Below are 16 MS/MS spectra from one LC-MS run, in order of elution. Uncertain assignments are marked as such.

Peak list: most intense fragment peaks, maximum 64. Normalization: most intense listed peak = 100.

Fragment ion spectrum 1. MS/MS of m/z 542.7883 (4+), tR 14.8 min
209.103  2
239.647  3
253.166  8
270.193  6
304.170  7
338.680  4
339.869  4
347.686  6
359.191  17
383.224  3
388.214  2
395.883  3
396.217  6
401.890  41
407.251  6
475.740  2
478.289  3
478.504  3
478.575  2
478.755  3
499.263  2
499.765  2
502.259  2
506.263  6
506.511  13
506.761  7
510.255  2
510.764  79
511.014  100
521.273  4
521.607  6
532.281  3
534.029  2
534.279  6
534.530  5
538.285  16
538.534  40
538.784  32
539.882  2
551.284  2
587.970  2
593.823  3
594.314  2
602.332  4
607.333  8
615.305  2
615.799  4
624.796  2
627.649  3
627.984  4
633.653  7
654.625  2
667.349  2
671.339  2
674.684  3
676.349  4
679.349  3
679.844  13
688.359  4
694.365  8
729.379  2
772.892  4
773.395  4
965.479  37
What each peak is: 339.869 (y8^3), 602.332 (y10^2 +GE), 401.890 (y10^3), 688.359 (y12^2 +GD), 521.273 (y14^3 +SV), 587.970 (y16^3 +AE), 633.653 (y17^3 +H), 270.193 (b2 +LR), 407.251 (b3 +H), 478.289 (b4 +A), 239.647 (b4^2), 607.333 (b5 +E), 304.170 (b5^2), 694.365 (b6 +S), 347.686 (b6^2), 965.479 (b9 +VGD), 674.684 (b18^3), 502.259 (y4-17), 593.823 (y10-17^2), 679.349 (y12-18^2), 679.844 (y12-17^2), 729.379 (y13-17^2), 772.892 (y14-17^2), 253.166 (b2-17), 676.349 (b6-18), 338.680 (b6-18^2), 388.214 (b7-18^2), 538.285 (p-18^4), 538.534 (p-17^4), 209.103 (internal HA), 521.607 (y14^3 iso1), 538.784 (p-17^4 iso1), 773.395 (y14-17^2 iso1)
Putative peptide: LRHAESVGDGERVSRSREK - 99%

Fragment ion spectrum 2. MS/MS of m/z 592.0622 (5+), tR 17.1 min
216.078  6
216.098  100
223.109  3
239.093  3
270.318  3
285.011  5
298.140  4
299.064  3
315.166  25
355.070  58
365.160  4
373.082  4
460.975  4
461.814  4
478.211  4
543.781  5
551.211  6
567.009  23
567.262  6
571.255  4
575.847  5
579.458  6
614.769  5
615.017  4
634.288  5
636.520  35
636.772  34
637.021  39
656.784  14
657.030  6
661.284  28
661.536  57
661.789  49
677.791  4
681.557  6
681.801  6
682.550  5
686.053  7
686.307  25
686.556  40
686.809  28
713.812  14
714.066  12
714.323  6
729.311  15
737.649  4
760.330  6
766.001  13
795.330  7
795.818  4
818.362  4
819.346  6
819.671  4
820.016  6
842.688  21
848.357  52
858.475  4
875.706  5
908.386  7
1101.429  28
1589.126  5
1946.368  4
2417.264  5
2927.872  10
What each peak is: 478.211 (y4), 729.311 (y6 +HN), 365.160 (y6^2), 1101.429 (y9 +PC[Carbamidomethyl]D), 551.211 (y9^2), 766.001 (y19^3), 819.346 (y20^3 +C[Carbamidomethyl]), 848.357 (y21^3 +S), 216.098 (b2 +SQ), 315.166 (b3 +V), 298.140 (b3-17)
Putative peptide: SQVVSC[Carbamidomethyl]SQQRAHTEEKPC[Carbamidomethyl]DHNNC[Carbamidomethyl]GK - 90%

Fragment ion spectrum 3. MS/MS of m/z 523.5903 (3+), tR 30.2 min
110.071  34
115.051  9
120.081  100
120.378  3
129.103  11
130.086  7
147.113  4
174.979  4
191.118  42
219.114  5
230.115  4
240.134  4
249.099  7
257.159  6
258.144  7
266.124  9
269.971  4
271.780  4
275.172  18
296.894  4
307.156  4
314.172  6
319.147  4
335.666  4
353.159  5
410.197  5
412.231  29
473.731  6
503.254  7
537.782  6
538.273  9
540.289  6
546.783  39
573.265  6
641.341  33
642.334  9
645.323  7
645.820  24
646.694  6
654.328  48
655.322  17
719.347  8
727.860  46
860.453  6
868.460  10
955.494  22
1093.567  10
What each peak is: 147.113 (y1 +K), 275.172 (y2 +Q), 412.231 (y3 +H), 540.289 (y4 +Q), 641.341 (y5 +T), 868.460 (y7 +NL), 955.494 (y8 +S), 546.783 (y9^2 +H), 654.328 (y11^2 +SQ), 727.860 (y12^2 +F), 115.051 (b1 +[Carbamyl]-A), 129.103 (y1-18), 130.086 (y1-17), 257.159 (y2-18), 258.144 (y2-17), 537.782 (y9-18^2), 538.273 (y9-17^2), 645.323 (y11-18^2), 645.820 (y11-17^2), 719.347 (y12-17^2), 230.115 (internal TQ), 266.124 (internal QH), 353.159 (internal SQH), 110.071 (imm H), 120.081 (imm F)
Putative peptide: [Carbamyl]-AFSQHSNLTQHQK - 99%

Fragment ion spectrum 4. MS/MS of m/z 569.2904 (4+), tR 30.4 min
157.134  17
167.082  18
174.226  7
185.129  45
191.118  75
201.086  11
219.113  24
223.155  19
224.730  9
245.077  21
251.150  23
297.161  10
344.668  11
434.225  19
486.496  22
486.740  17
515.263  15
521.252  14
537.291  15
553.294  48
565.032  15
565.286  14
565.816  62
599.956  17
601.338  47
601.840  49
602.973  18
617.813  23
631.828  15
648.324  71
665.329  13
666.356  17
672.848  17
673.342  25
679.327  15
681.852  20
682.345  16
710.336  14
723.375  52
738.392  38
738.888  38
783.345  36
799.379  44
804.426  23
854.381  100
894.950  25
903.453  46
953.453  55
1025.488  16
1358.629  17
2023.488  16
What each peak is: 434.225 (y4), 553.294 (y9^2), 617.813 (y10^2 +E), 681.852 (y11^2 +Q), 738.392 (y12^2 +L), 903.453 (y15^2 +DSQ), 648.324 (y16^3 +H), 486.496 (y16^4), 219.113 (b2 +AF), 799.379 (b7), 666.356 (y6-18), 672.848 (y11-18^2), 673.342 (y11-17^2), 894.950 (y15-17^2), 191.118 (a2), 565.032 (p-17^4), 565.286 (p-17^4 iso1), 738.888 (y12^2 iso1)
Putative peptide: AFIHDSQLQEHQRIHTGEK - 90%

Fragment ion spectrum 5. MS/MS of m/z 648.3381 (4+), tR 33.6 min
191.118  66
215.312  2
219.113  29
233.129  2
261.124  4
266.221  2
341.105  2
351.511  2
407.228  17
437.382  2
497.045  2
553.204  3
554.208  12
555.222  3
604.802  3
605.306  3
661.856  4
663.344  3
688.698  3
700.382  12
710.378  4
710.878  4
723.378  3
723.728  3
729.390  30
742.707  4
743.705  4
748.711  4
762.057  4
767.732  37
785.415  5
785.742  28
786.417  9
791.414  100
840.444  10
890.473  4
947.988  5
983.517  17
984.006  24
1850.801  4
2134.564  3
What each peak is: 407.228 (y3 +PYK), 700.382 (y17^3), 729.390 (y18^3 +S), 767.732 (y19^3 +D), 791.414 (y20^3 +A), 840.444 (y21^3 +F), 219.113 (b2 +AF), 191.118 (a2), 233.129 (internal PY-28), 261.124 (internal PY)
Putative peptide: AFADSSYLLRHQRTHSGQKPYK - 90%

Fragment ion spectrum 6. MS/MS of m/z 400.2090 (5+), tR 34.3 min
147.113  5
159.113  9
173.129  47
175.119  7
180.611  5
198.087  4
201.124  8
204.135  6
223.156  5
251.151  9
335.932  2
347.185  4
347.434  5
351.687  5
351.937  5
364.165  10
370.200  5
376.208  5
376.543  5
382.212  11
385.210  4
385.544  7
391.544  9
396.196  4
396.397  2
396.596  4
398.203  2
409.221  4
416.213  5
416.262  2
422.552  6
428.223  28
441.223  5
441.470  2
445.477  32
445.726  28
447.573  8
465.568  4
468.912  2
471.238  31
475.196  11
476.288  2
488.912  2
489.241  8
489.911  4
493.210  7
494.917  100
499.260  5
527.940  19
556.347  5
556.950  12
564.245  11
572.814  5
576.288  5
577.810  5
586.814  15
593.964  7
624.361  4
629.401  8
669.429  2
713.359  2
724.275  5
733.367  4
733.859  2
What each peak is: 175.119 (y1 +R), 416.262 (y4 +GAL), 576.288 (y5 +C[Carbamidomethyl]), 499.260 (y9^2), 385.210 (y10^3 +R), 428.223 (y11^3 +E), 471.238 (y12^3 +E), 494.917 (y13^3 +A), 527.940 (y14^3 +V), 556.950 (y15^3 +S), 201.124 (b2 +SL), 416.213 (b4 +QS), 398.203 (b4-18), 173.129 (a2)
Putative peptide: SLQSVAEERAGRHC[Carbamidomethyl]GALR - 99%

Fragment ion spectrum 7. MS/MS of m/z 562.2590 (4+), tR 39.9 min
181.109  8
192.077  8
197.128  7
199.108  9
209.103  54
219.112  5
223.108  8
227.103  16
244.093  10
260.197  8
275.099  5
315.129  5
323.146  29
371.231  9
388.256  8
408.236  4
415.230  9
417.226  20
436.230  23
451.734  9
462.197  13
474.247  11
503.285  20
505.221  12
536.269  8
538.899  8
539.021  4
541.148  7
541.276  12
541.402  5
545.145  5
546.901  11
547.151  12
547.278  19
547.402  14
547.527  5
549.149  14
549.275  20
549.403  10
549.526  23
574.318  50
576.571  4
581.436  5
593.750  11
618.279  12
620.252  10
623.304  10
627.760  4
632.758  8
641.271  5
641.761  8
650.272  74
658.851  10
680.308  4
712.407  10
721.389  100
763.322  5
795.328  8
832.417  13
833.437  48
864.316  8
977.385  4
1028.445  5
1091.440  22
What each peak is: 260.197 (y2 +IK), 388.256 (y3 +Q), 503.285 (y4 +D), 574.318 (y5 +A), 721.389 (y6 +F), 474.247 (y8^2 +PE), 209.103 (b2 +AH), 323.146 (b3 +N), 436.230 (b4 +I), 680.308 (b6 +ED), 795.328 (b7 +D), 650.272 (b11^2), 763.322 (b13^2 +PE), 371.231 (y3-17), 832.417 (y7-18), 641.271 (b11-18^2), 641.761 (b11-17^2), 181.109 (a2), 408.236 (a4), 199.108 (internal PE-28), 219.112 (internal FA), 227.103 (internal PE), 244.093 (internal DQ), 315.129 (internal ADQ), 462.197 (internal FADQ), 505.221 (internal SRM[Oxidation]N)
Putative peptide: AHNIEDDSRM[Oxidation]NPEFADQIK - 99%

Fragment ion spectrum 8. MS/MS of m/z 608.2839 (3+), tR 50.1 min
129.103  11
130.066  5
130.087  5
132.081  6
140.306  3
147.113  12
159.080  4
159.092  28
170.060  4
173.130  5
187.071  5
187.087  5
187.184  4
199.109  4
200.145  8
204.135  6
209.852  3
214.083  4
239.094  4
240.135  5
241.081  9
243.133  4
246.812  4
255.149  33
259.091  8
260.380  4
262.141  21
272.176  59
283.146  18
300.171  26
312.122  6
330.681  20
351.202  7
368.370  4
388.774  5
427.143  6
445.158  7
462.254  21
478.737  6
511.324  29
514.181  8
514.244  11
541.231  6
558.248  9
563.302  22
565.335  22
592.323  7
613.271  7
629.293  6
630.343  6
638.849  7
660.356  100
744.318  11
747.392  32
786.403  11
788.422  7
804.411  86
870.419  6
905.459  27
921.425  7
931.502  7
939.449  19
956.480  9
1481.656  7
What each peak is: 147.113 (y1 +K), 262.141 (y2 +D), 462.254 (y4 +SI), 563.302 (y5 +T), 660.356 (y6 +P), 330.681 (y6^2), 747.392 (y7 +S), 804.411 (y8 +G), 905.459 (y9 +T), 300.171 (b2 +WL), 629.293 (b5 +EEA), 744.318 (b6 +D), 129.103 (y1-18), 130.087 (y1-17), 786.403 (y8-18), 272.176 (a2), 187.071 (internal AD), 199.109 (internal PT), 241.081 (internal EE-18), 243.133 (internal LE), 259.091 (internal EE), 445.158 (internal EEAD), 159.092 (imm W)
Putative peptide: WLEEADSSTGSPTSIDK - 99%

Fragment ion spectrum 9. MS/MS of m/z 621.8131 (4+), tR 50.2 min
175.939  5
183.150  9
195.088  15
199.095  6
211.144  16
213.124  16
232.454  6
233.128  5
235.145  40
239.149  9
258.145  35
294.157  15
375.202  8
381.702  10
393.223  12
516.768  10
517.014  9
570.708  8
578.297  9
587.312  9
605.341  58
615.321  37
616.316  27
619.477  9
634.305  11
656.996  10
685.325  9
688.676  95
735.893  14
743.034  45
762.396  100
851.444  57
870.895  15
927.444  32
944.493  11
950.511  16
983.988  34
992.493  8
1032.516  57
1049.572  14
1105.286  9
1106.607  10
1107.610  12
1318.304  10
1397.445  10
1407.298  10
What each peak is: 762.396 (y7), 381.702 (y7^2), 992.493 (y9 +TE), 870.895 (y15^2), 927.444 (y16^2 +L), 983.988 (y17^2 +L), 1032.516 (y18^2 +P), 688.676 (y18^3), 743.034 (y19^3 +Y), 258.145 (b3 +SAV), 183.150 (internal PL-28), 211.144 (internal PL)
Putative peptide: SAVYPLLYRDGEQTEPSRMGSK - 90%

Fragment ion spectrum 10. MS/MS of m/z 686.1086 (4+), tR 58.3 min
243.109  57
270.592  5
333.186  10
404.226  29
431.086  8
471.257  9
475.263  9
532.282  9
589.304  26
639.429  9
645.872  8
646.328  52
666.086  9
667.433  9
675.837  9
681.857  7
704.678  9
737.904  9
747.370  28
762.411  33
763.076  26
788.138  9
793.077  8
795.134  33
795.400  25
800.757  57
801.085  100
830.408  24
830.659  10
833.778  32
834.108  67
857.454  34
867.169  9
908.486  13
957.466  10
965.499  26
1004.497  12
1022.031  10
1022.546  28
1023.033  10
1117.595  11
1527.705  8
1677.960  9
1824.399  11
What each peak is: 1004.497 (y8), 1117.595 (y9 +L), 965.499 (y17^2), 1022.031 (y18^2 +L), 762.411 (y21^3 +GGK), 800.757 (y22^3 +D), 833.778 (y23^3 +V), 857.454 (y24^3 +A), 243.109 (b3 +[Carbamyl]-GAA), 795.400 (b9-17), 681.857 (p-17^4), 801.085 (y22^3 iso1), 834.108 (y23^3 iso1)
Putative peptide: [Carbamyl]-GAAVDGGKLDVGNAEVKLEEENRSLK - 90%

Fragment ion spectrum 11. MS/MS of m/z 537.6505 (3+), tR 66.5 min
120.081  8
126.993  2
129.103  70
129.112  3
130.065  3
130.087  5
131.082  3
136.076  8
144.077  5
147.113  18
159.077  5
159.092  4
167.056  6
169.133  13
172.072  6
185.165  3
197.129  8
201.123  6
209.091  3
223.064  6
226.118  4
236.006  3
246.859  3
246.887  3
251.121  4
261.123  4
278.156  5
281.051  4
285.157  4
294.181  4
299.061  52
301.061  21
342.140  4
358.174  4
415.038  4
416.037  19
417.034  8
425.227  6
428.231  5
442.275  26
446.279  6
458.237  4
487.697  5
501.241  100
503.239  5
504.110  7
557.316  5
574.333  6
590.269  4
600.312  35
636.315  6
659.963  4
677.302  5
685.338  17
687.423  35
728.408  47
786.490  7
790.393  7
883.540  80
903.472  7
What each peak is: 147.113 (y1 +K), 446.279 (y3 +WL), 574.333 (y4 +Q), 687.423 (y5 +I), 786.490 (y6 +V), 883.540 (y7 +P), 442.275 (y7^2), 501.241 (b4), 251.121 (b4^2), 600.312 (b5 +V), 728.408 (b6 +K), 129.103 (y1-18), 130.087 (y1-17), 557.316 (y4-17), 169.133 (internal PV-28), 197.129 (internal PV), 428.231 (internal IQW), 458.237 (internal RSDV), 159.092 (imm W)
Putative peptide: [Carbamyl]-VRSDVKPVIQWLK - 99%

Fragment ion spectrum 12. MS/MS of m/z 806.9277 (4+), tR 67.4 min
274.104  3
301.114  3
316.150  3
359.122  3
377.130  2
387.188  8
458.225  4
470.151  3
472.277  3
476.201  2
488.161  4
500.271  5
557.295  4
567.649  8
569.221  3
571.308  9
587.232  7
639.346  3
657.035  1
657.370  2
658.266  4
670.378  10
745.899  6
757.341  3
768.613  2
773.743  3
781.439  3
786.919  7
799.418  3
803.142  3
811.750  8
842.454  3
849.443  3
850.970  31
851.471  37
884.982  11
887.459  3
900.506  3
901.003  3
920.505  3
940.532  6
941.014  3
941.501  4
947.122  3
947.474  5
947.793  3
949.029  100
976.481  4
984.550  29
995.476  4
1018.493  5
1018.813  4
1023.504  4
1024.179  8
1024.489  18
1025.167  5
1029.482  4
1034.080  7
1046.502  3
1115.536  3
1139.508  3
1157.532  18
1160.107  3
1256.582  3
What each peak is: 639.346 (y11^2), 745.899 (y13^2 +NV), 850.970 (y15^2 +PL), 567.649 (y15^3), 900.506 (y16^2 +V), 949.029 (y17^2 +P), 984.550 (y18^2 +A), 1034.080 (y19^2 +V), 316.150 (b3 +LSD), 387.188 (b4 +A), 500.271 (b5 +L), 571.308 (b6 +A), 670.378 (b7 +V), 799.418 (b8 +E), 1029.482 (b10 +DD), 1157.532 (b11 +Q), 842.454 (y15-17^2), 472.277 (a5), 274.104 (internal SDA), 359.122 (internal DDQ), 488.161 (internal EDDQ), 851.471 (y15^2 iso1), 901.003 (y16^2 iso1)
Putative peptide: LSDALAVEDDQVAPVPLNVVETSSSVRERK isolated at M+1 - 90%

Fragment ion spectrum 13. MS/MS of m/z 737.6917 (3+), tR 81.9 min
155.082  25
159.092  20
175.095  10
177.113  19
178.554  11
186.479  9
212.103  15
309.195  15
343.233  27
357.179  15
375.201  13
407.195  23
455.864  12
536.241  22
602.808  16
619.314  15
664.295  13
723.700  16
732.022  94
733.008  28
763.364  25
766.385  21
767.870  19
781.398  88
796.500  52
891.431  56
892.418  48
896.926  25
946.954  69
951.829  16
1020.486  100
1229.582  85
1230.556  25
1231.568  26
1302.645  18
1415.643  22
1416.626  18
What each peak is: 407.195 (y3 +MEK), 536.241 (y4 +E), 664.295 (y5 +Q), 892.418 (y7 +EV), 781.398 (y13^2), 946.954 (y16^2 +TDD), 1020.486 (y17^2 +F), 763.364 (b6), 1302.645 (b11-17), 732.022 (p-17^3), 357.179 (internal EVQ)
Putative peptide: [Carbamyl]-KFTDDLRESIAEVQEMEK - 90%

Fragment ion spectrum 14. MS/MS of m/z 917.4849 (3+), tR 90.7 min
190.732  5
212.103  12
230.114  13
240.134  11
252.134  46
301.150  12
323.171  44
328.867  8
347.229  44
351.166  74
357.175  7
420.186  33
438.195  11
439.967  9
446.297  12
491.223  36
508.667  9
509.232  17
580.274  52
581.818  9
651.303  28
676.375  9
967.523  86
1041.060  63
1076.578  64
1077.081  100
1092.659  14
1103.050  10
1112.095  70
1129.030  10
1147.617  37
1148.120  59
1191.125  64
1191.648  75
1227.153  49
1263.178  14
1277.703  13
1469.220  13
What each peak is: 347.229 (y3 +SIK), 446.297 (y4 +V), 1277.703 (y11), 967.523 (y17^2), 1041.060 (y18^2 +F), 1076.578 (y19^2 +A), 1112.095 (y20^2 +A), 1147.617 (y21^2 +A), 1191.125 (y22^2 +S), 351.166 (b4-18), 438.195 (b5-18), 509.232 (b6-18), 580.274 (b7-18), 651.303 (b8-18), 212.103 (internal AAS-18), 230.114 (internal AAS), 240.134 (internal PAA), 301.150 (internal AASA), 1077.081 (y19^2 iso1), 1148.120 (y21^2 iso1)
Putative peptide: EPAASAAAFPSQRTSWGFLQSLVSIK isolated at M+1 - 90%

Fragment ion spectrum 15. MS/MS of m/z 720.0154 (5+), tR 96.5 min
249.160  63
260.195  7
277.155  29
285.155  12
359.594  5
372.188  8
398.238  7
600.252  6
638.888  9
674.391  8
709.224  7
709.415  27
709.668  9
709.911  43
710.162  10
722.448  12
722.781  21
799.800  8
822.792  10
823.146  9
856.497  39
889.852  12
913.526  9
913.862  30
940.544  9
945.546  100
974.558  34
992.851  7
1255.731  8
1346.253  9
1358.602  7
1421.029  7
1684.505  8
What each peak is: 260.195 (y2 +LK), 722.448 (y19^3), 856.497 (y23^3), 945.546 (y26^3 +PAV), 974.558 (y27^3 +S), 277.155 (b2 +LY), 674.391 (b6), 249.160 (a2), 285.155 (internal IGN), 372.188 (internal GNLS), 398.238 (internal IGNL), 722.781 (y19^3 iso1)
Putative peptide: LYIGNLSPAVTADDLRQLFGDRKLPLAGQVLLK isolated at M+1 - 60%

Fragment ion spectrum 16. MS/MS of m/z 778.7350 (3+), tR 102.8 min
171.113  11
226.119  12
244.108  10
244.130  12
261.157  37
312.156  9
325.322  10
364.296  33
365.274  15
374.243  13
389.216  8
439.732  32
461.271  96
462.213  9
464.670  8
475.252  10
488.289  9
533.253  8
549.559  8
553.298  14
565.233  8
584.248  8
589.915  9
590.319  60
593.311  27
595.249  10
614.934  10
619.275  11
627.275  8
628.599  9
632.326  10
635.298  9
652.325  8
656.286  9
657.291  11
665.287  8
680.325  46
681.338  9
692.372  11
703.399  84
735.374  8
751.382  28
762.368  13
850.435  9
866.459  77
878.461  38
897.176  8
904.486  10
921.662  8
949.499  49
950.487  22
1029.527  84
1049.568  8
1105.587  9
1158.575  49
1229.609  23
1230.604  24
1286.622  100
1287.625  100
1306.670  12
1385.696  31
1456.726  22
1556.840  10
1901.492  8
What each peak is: 261.157 (y2 +NK), 374.243 (y3 +L), 461.271 (y4 +S), 590.319 (y5 +E), 703.399 (y6 +L), 866.459 (y7 +Y), 1029.527 (y8 +Y), 1158.575 (y9 +E), 1229.609 (y10 +A), 1286.622 (y11 +G), 1385.696 (y12 +V), 1456.726 (y13 +A), 244.108 (b2 +WG), 462.213 (b4 +FA), 533.253 (b5 +A), 680.325 (b6 +F), 878.461 (b8 +VV), 949.499 (b9 +A), 1105.587 (b11 +VG), 244.130 (y2-17), 635.298 (y11-17^2), 652.325 (a6), 171.113 (internal VA), 389.216 (internal AAFV), 1230.604 (y10 iso1), 1287.625 (y11 iso1)
Putative peptide: WGFAAFVVAVGAEYYLESLNK - 99%

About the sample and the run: The sample analysed here came from Homo sapiens. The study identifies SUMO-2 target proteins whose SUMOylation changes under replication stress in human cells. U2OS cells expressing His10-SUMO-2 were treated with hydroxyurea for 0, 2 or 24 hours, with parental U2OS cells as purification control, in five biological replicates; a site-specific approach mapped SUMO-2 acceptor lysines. Experimental condition: strain: U2OS; extract: His10-SUMO-2 conjugate purification (denaturing). Proteins were cut into peptides with trypsin. MS/MS fragmentation: HCD.